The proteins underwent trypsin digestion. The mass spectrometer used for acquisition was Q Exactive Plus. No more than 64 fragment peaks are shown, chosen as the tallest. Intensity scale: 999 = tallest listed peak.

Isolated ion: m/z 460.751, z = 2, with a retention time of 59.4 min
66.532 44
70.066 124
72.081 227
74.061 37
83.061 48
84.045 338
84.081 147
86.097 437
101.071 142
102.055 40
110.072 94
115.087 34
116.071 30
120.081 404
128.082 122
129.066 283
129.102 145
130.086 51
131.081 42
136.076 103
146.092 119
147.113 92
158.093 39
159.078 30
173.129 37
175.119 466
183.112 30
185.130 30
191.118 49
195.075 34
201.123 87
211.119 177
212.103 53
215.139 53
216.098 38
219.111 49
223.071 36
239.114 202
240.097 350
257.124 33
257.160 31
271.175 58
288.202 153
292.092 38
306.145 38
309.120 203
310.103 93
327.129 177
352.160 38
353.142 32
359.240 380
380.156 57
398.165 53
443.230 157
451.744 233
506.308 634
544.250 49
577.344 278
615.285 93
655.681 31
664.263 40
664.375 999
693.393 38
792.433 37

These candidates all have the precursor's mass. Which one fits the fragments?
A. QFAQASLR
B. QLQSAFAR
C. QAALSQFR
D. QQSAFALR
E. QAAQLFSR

D, which is QQSAFALR. Matching the b and y ions to the spectrum gives 3 for A, 2 for B, 2 for C, 8 for D and 2 for E.

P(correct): 99%
Peak assignments: 84.05 Imm-Q-NH3 | 86.10 Imm-L/I | 101.07 a1 | 120.08 Imm-F | 131.08 internal-SA-CO | 158.09 y1-NH3 | 159.08 internal-SA | 175.12 y1 | 185.13 internal-AL | 191.12 internal-AF-CO | 216.10 internal-QS | 219.11 internal-AF | 239.11 b2-H2O | 240.10 b2-NH3 | 257.12 b2 | 271.18 y2-NH3 | 288.20 y2 | 306.15 internal-SAF | 327.13 b3-NH3 | 359.24 y3 | 398.17 b4-NH3 | 451.74 parent-H2O^2 | 506.31 y4 | 544.25 b5-H2O | 577.34 y5 | 615.29 b6-H2O | 664.38 y6 | 792.43 y7